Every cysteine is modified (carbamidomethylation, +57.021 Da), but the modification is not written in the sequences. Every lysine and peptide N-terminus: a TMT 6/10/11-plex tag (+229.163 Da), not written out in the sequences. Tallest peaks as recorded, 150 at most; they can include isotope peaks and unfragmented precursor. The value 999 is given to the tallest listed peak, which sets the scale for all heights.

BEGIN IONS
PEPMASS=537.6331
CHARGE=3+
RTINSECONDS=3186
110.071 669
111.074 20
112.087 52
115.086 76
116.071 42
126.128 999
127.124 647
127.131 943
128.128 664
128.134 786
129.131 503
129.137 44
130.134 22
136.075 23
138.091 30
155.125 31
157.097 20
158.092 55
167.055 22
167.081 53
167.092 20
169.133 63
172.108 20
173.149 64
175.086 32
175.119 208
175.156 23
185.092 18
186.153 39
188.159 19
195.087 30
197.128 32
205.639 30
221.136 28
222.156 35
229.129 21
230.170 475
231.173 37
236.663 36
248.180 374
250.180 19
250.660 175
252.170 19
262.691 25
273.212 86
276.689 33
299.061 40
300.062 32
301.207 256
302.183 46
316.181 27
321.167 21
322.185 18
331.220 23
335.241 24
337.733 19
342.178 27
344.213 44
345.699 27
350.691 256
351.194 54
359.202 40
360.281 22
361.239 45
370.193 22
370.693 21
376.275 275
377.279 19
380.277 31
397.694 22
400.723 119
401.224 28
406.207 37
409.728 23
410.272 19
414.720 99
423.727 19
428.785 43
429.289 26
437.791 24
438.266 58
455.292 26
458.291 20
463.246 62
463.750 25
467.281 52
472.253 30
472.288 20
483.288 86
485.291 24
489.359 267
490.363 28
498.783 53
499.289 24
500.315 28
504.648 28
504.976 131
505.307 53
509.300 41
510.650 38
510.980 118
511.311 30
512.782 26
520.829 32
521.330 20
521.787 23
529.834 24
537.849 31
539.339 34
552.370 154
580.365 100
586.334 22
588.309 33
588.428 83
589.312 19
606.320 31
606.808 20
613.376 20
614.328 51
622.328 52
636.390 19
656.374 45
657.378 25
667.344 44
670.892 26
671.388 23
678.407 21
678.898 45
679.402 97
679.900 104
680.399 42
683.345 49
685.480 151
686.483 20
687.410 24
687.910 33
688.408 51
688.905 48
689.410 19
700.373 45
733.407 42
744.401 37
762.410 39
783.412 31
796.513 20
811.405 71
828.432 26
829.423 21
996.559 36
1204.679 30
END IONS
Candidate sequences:
#1 NRMS(+79.97)QPVLK: 0.99
Bonds covered: 7 of 8
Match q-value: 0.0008
Protein: Rho guanine nucleotide exchange factor 26 (ARHGEF26, Q96DR7)
Residues whose order the peaks leave open: S4-Q5
Labelled peaks: imm(R-NH3) = 112.087, tag reporter = 126.128, tag reporter = 127.124, tag reporter = 127.131, tag reporter = 128.128, tag reporter = 128.134, tag reporter = 129.131, tag reporter = 129.137, tag reporter = 130.134, intact tag = 230.170, intact tag+i = 231.173, b2^2 = 250.660, b3^2 = 316.181, b1 = 344.213, b4-H3PO4^2 = 350.691, b4-H3PO4^2+i = 351.194, y1 = 376.275, y1+i = 377.279, b5-H3PO4^2 = 414.720, b6-H3PO4^2 = 463.246, b6-H3PO4^2+i = 463.750, b2-NH3 = 483.288, y2 = 489.359, y2+i = 490.363, b2 = 500.315, p-H3PO4^3 = 504.976, p-H3PO4^3+i = 505.307, b7-H3PO4^2 = 512.782, y3 = 588.428, b3-NH3 = 614.328, y4 = 685.480, y4+i = 686.483, b4-H3PO4 = 700.373, y5-NH3 = 796.513, b5-H3PO4 = 828.432

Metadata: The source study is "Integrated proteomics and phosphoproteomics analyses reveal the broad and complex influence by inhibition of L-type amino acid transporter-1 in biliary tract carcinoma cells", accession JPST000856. The sample was taken from Homo sapiens. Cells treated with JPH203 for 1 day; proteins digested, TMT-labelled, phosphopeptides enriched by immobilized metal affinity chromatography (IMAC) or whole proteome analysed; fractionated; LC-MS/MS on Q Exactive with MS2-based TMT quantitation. Digested with trypsin. Source instrument: Q Exactive.